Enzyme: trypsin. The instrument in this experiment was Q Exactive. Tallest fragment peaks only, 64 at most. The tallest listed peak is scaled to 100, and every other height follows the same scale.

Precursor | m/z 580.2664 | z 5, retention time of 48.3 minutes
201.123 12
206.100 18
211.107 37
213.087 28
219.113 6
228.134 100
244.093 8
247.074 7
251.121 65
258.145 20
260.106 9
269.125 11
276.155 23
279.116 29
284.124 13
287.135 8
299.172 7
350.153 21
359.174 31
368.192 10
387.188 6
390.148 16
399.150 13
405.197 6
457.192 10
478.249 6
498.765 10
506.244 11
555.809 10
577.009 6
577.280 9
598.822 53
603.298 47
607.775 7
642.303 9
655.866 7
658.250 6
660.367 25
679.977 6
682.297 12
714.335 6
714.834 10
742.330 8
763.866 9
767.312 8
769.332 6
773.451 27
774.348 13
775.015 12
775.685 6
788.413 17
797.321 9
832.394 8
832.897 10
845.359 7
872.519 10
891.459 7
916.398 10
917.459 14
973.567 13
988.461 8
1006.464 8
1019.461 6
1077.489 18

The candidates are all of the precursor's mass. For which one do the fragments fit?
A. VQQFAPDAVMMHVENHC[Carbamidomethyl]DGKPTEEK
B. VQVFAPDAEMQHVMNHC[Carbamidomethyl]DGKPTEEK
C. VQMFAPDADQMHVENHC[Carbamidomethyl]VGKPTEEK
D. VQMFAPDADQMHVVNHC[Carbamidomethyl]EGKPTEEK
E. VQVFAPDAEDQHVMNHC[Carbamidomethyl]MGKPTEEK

It's D: VQMFAPDADQMHVVNHC[Carbamidomethyl]EGKPTEEK. Matches (b and y ions) = 6 for A, 6 for B, 14 for C, 17 for D and 6 for E.

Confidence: very strong, 99%
Labelled peaks: b2-NH3 = 211.11 | int(PD) = 213.09 | int(FA) = 219.11 | b2 = 228.13 | int(DQ) = 244.09 | int(MF-CO) = 251.12 | y2-H2O = 258.15 | int(QM) = 260.11 | y2 = 276.16 | int(MF) = 279.12 | int(APD) = 284.12 | int(MFA) = 350.15 | b3 = 359.17 | y3-H2O = 387.19 | int(PDAD) = 399.15 | y3 = 405.20 | int(PTEE) = 457.19 | a4 = 478.25 | b4 = 506.24 | b5 = 577.28 | y5 = 603.30 | y10²⁺ = 607.78 | int(PDADQM) = 658.25 | y17³⁺ = 679.98 | y12²⁺ = 714.34 | y12²⁺ 13C = 714.83 | y13²⁺ = 763.87 | y20³⁺ = 774.35 | y7 = 788.41 | y14²⁺ = 832.39 | y14²⁺ 13C = 832.90 | y8 = 917.46 | y17²⁺ = 1019.46 | y9 = 1077.49